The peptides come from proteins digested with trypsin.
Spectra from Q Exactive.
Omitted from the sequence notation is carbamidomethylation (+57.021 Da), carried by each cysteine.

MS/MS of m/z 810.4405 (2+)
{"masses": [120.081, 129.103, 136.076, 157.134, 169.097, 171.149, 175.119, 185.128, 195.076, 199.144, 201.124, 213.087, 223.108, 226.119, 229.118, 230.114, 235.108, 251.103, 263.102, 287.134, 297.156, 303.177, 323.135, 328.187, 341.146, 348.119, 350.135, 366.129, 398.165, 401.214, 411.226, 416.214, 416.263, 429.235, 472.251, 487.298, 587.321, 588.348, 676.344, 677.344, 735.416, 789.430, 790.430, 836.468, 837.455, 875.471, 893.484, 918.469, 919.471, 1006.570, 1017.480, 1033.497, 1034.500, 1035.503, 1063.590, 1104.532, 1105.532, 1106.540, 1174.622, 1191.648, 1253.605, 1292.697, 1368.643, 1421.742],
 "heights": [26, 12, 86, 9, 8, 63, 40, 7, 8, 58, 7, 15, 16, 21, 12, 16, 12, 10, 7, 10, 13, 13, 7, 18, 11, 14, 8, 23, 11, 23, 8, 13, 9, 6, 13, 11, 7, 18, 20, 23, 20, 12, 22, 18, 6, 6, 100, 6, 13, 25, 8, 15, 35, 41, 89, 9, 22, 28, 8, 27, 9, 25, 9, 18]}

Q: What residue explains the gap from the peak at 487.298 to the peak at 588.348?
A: They sit 101.050 apart, and that matches threonine (T) (residue mass 101.048).

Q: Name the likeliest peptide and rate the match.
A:
#1 VVETQGLGTFTALQR (firm)

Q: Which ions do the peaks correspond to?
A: 120.081: imm F; 157.134: internal-AL-CO; 171.149: a2; 175.119: y1; 185.128: internal-AL; 199.144: b2; 201.124: internal-VE-CO; 229.118: internal-VE; 230.114: internal-TQ; 287.134: internal-TQG; 303.177: y2; 328.187: b3; 411.226: b4-H2O; 416.263: y3; 429.235: b4; 487.298: y4; 587.321: y11-H2O++; 588.348: y5; 735.416: y6; 836.468: y7; 875.471: y8-H2O; 893.484: y8; 1006.570: y9; 1063.590: y10; 1174.622: y11-NH3; 1191.648: y11; 1292.697: y12; 1421.742: y13

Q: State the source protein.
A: Peptidase, S9C (Acylaminoacyl-peptidase) subfamily (MXAN_6601, Q1CY03), residues 676 to 690.

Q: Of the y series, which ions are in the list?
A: y1, y2, y3, y4, y5, y6, y7, y8, y9, y10, y11, y12 and y13.

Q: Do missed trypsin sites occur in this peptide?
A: No, none.